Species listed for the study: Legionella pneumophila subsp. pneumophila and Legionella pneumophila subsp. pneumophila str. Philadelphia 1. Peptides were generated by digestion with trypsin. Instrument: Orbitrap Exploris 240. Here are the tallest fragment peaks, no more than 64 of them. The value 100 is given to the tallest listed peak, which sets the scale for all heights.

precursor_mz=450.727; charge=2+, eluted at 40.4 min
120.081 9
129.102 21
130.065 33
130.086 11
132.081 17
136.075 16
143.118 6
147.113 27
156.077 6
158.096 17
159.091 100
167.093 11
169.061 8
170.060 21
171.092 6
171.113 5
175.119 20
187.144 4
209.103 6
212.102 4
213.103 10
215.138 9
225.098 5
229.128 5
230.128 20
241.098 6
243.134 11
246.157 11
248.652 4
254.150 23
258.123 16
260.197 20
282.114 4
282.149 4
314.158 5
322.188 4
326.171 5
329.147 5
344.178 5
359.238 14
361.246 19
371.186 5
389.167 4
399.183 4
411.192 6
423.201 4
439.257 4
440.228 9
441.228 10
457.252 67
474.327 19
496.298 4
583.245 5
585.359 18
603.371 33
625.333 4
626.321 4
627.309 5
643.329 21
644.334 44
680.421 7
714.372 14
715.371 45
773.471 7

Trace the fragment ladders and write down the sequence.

From precursor m/z 450.727 and charge 2+, the neutral mass comes to 899.439 Da.

y series, read from the C-terminus, beginning at water plus a proton (19.018):
y1 175.119: +156.101 = R
y2 246.157: +71.038 = A
y4 457.252: +211.095 = a gap consistent with N + P
y5 643.329: +186.077 = W
y6 714.372: +71.043 = A
MH+ minus the last y ion: 186.07 = W

These singly charged ions give only part of the sequence: WAW[211.095 Da]AR.

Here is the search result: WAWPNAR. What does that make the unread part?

The gap of 211.095 is PN, calculated 211.096.
The peptide's calculated mass is 899.440 Da.

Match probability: 98%
Fragment matches:
immonium W 159.091
y4 457.252
y5 643.329
a2 230.128
y1 175.119
b2 258.123
y6 714.372
y2 246.157
y4-NH3 440.228
y4²⁺ 229.128